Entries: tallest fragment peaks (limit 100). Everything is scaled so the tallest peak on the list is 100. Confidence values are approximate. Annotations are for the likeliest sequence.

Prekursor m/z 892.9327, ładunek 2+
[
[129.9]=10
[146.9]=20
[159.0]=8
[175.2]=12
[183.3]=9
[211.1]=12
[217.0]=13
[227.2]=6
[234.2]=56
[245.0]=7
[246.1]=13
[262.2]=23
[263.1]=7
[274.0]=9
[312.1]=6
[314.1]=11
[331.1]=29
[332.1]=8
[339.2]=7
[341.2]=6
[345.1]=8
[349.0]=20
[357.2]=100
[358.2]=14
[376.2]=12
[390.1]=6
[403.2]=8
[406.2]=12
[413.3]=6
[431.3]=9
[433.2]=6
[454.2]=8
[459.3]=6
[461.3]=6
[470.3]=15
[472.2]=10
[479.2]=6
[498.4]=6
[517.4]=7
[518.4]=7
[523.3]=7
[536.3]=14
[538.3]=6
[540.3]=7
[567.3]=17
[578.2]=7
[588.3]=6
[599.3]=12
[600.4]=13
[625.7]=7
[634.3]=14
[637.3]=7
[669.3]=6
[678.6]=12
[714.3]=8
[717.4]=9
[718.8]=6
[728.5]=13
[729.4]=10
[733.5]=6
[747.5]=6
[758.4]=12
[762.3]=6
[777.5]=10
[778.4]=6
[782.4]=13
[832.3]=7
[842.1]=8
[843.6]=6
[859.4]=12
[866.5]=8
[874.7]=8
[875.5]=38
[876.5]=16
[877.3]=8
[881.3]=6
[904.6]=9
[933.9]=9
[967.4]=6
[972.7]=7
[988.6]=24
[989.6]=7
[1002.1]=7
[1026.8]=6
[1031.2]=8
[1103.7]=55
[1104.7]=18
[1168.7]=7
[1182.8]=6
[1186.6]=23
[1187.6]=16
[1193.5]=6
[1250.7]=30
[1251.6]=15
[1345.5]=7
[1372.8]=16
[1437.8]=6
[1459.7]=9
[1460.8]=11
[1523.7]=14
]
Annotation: {"y3 +PIK": 357.2, "y4 +I": 470.3, "y5 +E": 599.3, "y6 +E": 728.5, "y7 +F": 875.5, "y8 +I": 988.6, "y9 +D": 1103.7, "y10 +M[Oxidation]": 1250.7, "y11^2 +W": 718.8, "y12 +S": 1523.7, "y12^2": 762.3, "b2 +NF": 262.2, "b9": 1186.6, "y3-H2O": 339.2, "b2-NH3": 245.0, "b3-H2O": 331.1, "b4-H2O": 517.4, "a2": 234.2, "imm(W)": 159.0, "y3 isotope": 358.2, "y7 isotope": 876.5, "y8 isotope": 989.6, "y9 isotope": 1104.7, "b9 isotope": 1187.6, "y10 isotope": 1251.6}
Peptide: NFSWM[Oxidation]DIFEEIPIK (99%)
Elemental formula: C84H121N17O24S
Calculated monoisotopic mass: 1783.8491 Da
Precursor mass error: +1.0 ppm
Measured neutral mass: 1783.851 Da

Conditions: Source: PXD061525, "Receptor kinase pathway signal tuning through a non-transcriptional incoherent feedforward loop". The sample under study is from Arabidopsis thaliana. The study asks how CLE45 peptide signalling through the receptor kinase BAM3 regulates its downstream effector MAKR5 in Arabidopsis vascular development. MAKR5-GFP was immunoprecipitated from wild-type or bam3-2 backgrounds after mock or CLE45 treatment in three experiments (roots, seedlings, VISUAL-assay cotyledons). Interactors and MAKR5 phosphorylation were analysed by LC-MS/MS. Anti-GFP immunoprecipitation of MAKR5-GFP, SDS-PAGE, in-gel trypsin digestion (5 lane slices for shotgun, or MAKR5 band for phospho analysis); nano-LC C18 on an Orbitrap Fusion, DDA top speed, HCD, ion-trap MS2. Sample details: treatment: CLE45 peptide; material: roots; dose: 20 nM; time: 3 h treatment; extract: anti-GFP immunoprecipitate, gel lane 15-250 kDa. Proteolysis: trypsin. Analysis was carried out on Orbitrap Fusion. Fragment masses are of low resolution, good to about 0.5 m/z.